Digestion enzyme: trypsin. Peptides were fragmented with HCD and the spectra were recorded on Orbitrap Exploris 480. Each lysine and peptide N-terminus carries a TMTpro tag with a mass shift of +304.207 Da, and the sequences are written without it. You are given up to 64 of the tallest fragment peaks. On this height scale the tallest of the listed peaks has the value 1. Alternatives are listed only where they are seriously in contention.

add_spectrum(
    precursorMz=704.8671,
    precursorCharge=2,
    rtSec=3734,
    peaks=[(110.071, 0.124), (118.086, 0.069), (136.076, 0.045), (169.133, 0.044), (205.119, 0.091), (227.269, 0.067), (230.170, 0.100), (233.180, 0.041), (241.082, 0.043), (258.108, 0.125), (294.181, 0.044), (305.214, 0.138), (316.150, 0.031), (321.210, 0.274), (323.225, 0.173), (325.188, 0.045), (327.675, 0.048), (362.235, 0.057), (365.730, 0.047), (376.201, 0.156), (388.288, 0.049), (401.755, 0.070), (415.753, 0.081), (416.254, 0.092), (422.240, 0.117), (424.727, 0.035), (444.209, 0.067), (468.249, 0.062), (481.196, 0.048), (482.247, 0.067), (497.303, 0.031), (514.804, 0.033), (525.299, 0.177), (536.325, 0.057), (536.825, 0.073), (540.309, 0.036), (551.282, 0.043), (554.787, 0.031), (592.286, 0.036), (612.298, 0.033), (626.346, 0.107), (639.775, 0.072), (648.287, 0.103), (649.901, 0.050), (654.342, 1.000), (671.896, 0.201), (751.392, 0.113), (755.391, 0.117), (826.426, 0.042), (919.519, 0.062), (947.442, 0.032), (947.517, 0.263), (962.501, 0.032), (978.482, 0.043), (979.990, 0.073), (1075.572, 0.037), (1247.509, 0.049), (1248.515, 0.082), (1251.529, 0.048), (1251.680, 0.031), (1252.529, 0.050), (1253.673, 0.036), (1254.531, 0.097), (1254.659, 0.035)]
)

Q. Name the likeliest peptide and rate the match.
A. GYEPPVQESV
Chance of being right: 0.99

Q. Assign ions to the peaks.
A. 118.086 y1 | 205.119 y2 | 755.391 y7 | 362.235 b1 | 525.299 b2 | 654.342 b3 | 751.392 b4 | 947.517 b6 | 1075.572 b7 | 316.150 y3-H2O | 444.209 y4-H2O | 497.303 a2 | 626.346 a3 | 919.519 a6 | 294.181 internal-PPV | 325.188 internal-PVQ | 422.240 internal-PPVQ | 551.282 internal-PPVQE | 136.076 imm. Y | 305.214 intact tag

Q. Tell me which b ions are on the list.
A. b1, b2, b3, b4, b6 and b7.